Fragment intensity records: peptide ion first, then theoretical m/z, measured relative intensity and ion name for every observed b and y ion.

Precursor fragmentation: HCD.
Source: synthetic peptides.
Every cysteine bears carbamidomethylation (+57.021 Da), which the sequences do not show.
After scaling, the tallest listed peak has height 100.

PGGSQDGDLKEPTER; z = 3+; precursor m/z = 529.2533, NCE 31
155.081,12% [b2]
175.119,15% [y1]
212.103,5% [b3]
251.635,6% [y4 2+]
299.135,4% [b4]
316.156,2% [y5 2+]
380.203,14% [y6 2+]
405.209,4% [y3]
427.194,3% [b5]
436.745,36% [y7 2+]
478.228,2% [b10 2+]
494.259,2% [y8 2+]
502.262,81% [y4]
522.770,19% [y9 2+]
542.221,14% [b6]
542.749,14% [b11 2+]
580.283,5% [y10 2+]
631.305,55% [y5]
644.312,5% [y11 2+]
687.828,6% [y12 2+]
714.269,38% [b8]
716.339,26% [y13 2+]
744.850,100% [y14 2+]
759.400,16% [y6]
827.353,9% [b9]
872.484,5% [y7]
955.448,3% [b10]
1044.532,3% [y9]

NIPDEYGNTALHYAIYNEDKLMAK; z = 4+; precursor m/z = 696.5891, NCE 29
147.113,68% [y1]
218.150,17% [y2]
228.134,96% [b2]
462.274,28% [y4]
684.679,18% [y18 3+]
729.869,25% [y12 2+]
780.360,18% [b14 2+]
782.047,25% [y20 3+]
798.398,42% [y13 2+]
812.389,17% [b21 3+]
834.439,28% [y7]
852.741,100% [y22 3+]
890.435,44% [y23 3+]
890.459,44% [y15 2+]
948.482,42% [y8]
1026.515,43% [y18 2+]
1108.046,41% [y19 2+]
1111.545,31% [y9]
1172.568,40% [y20 2+]
1224.629,22% [y10]
1230.081,24% [y21 2+]
1295.666,38% [y11]
1458.730,20% [y12]

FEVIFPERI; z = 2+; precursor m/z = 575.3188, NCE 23
132.102,4% [y1]
277.118,65% [b2]
331.187,6% [y5 2+]
376.187,47% [b3]
437.263,6% [y7 2+]
489.271,28% [b4]
514.298,37% [y4]
636.339,7% [b5]
661.367,100% [y5]
774.451,49% [y6]
873.519,53% [y7]
1002.562,4% [y8]